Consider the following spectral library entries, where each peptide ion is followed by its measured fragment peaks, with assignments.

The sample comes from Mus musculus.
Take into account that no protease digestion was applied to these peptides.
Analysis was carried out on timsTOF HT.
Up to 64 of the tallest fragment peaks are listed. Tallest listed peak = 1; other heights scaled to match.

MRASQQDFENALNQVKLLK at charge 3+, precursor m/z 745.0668
639.779,"1.00" [b11 2+]
842.544,"0.88" [y7]
817.363,"0.79" [b7]
739.390,"0.57" [p-NH3 3+]
604.760,"0.43" [b10 2+ M+1]
955.630,"0.37" [y8]
987.995,"0.35" [b17 2+ M+1]
604.262,"0.34" [b10 2+]
1044.034,"0.30" [b18 2+]
600.447,"0.28" [y5]
574.279,"0.27" [b5]
501.377,"0.27" [y4]
547.246,"0.27" [b9 2+]
734.046,"0.24"
987.494,"0.23" [b17 2+]
260.199,"0.21" [y2]
739.065,"0.21" [p-H2O 3+]
1093.477,"0.21" [b9]
1026.658,"0.20" [y9]
409.186,"0.19" [b7 2+]
964.428,"0.18" [b8]
702.336,"0.18" [b6]
931.461,"0.16"
728.500,"0.16" [y6]
825.517,"0.16" [y7-NH3]
743.413,"0.16"
635.386,"0.15" [y11 2+]
742.918,"0.15"
682.326,"0.15"
373.282,"0.14" [y3]
709.416,"0.14"
621.310,"0.14"
631.272,"0.13" [b11-NH3 2+]
988.013,"0.12"
595.757,"0.11" [b10-NH3 2+]
570.866,"0.11"
482.717,"0.11" [b8 2+]
836.685,"0.10"
798.955,"0.10"
801.344,"0.10"
478.331,"0.10"
777.486,"0.10"
421.780,"0.10" [y7 2+]
640.272,"0.09"
400.668,"0.09" [b7-NH3 2+]
739.739,"0.09"
570.854,"0.09" [y10 2+]
740.037,"0.09"
623.340,"0.09"
696.832,"0.09"
757.920,"0.09" [y13-NH3 2+]
622.763,"0.09"
798.789,"0.09"
474.200,"0.09" [b8-NH3 2+]
538.729,"0.09" [b9-NH3 2+]
696.442,"0.09"
685.709,"0.08"
798.975,"0.08"
752.417,"0.08"
392.160,"0.08"
708.927,"0.08" [y12 2+]
853.513,"0.08"
640.801,"0.08"
844.399,"0.08"
Est. probability: 99%